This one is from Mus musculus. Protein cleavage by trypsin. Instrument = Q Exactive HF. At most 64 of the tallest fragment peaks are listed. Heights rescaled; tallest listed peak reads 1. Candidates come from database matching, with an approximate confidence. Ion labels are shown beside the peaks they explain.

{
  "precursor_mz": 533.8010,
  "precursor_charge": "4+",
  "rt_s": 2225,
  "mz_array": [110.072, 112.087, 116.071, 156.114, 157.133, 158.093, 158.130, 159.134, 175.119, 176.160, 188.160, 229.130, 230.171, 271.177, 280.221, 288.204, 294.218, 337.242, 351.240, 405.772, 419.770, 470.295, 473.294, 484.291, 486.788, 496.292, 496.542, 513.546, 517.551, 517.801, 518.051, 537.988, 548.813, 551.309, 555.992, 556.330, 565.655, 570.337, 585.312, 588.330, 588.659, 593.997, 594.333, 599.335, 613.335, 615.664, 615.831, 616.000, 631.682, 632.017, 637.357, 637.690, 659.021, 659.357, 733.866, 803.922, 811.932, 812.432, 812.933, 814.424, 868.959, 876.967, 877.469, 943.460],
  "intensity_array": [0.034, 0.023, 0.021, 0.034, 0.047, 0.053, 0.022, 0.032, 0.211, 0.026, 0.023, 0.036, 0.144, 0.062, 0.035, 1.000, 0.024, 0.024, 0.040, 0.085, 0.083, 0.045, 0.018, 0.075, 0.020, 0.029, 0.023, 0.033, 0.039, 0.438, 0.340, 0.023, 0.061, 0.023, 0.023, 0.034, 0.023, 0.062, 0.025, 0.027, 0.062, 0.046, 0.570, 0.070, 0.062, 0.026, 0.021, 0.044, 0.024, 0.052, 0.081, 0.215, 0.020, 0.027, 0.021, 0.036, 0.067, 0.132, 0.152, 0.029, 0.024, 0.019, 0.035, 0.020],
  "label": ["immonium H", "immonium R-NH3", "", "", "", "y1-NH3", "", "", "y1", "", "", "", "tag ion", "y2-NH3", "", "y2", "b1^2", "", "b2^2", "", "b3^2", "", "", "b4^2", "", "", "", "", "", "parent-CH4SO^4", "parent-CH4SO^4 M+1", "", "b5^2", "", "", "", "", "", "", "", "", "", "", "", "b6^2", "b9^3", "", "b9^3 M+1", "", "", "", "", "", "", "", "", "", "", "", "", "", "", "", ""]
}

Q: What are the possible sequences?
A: (tmt)-K(tmt)NHEEEM(ox)K(tmt)DLR
Match probability: 0.99

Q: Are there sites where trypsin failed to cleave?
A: The count is 2, after K1 and K8.

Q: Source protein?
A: Keratin, type I cytoskeletal 10 (KRT10, P13645, Homo sapiens), residues 285 to 295.

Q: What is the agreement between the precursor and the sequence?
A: Error +4.0 ppm vs. calculated m/z 533.7989.